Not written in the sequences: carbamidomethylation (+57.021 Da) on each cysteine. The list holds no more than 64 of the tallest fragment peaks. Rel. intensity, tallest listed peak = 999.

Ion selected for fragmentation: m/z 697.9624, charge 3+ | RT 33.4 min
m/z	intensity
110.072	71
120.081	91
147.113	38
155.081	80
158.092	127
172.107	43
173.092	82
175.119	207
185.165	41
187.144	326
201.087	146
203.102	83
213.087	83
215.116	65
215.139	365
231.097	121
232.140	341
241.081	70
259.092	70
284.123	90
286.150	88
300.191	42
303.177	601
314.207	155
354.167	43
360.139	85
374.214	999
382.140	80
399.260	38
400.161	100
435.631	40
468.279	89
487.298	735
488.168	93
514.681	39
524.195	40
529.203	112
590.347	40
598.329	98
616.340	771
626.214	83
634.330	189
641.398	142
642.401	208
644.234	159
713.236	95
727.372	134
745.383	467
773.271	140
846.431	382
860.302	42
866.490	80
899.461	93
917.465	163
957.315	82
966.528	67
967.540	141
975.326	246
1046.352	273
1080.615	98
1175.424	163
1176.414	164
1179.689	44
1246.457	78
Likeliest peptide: FDHEDESDAEATQ[+0.9840]ELAAGR
Match probability: 0.99
Lower-ranked matches: none
Molecular formula: C85H126N24O38
Precursor error: -0.5 ppm
Explained intensity: 70%
Bond coverage: 15 of 18
From protein: Ectonucleoside triphosphate diphosphohydrolase 7 (ENTPD7, Q9NQZ7)
Position in protein: 232-250
Identified fragments:
110.072	71	imm H
120.081	91	imm F
147.113	38	none
155.081	80	internal AT-H2O
158.092	127	y1-NH3
172.107	43	none
173.092	82	internal AT
175.119	207	y1
185.165	41	none
187.144	326	none
201.087	146	internal AE
203.102	83	internal TQ[+0.9840]-CO
213.087	83	internal TQ[+0.9840]-H2O
215.116	65	y2-NH3
215.139	365	none
231.097	121	internal TQ[+0.9840]
232.140	341	y2
241.081	70	internal Q[+0.9840]E-H2O
259.092	70	internal Q[+0.9840]E
284.123	90	none
286.150	88	y3-NH3
300.191	42	none
303.177	601	y3
314.207	155	none
354.167	43	none
360.139	85	internal TQ[+0.9840]E
374.214	999	y4
382.140	80	none
399.260	38	none
400.161	100	b3
435.631	40	none
468.279	89	none
487.298	735	y5
488.168	93	b8(2+)
514.681	39	b9-H2O(2+)
524.195	40	none
529.203	112	b4
590.347	40	none
598.329	98	y6-H2O
616.340	771	y6
626.214	83	b5-H2O
634.330	189	none
641.398	142	none
642.401	208	none
644.234	159	b5
713.236	95	none
727.372	134	y7-H2O
745.383	467	y7
773.271	140	b6
846.431	382	y8
860.302	42	b7
866.490	80	none
899.461	93	y9-H2O
917.465	163	y9
957.315	82	b8-H2O
966.528	67	none
967.540	141	none
975.326	246	b8
1046.352	273	none
1080.615	98	none
1175.424	163	none
1176.414	164	none
1179.689	44	none
1246.457	78	b11

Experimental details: The material is from Homo sapiens. Proteins were digested with trypsin. Fragment ions were generated by HCD.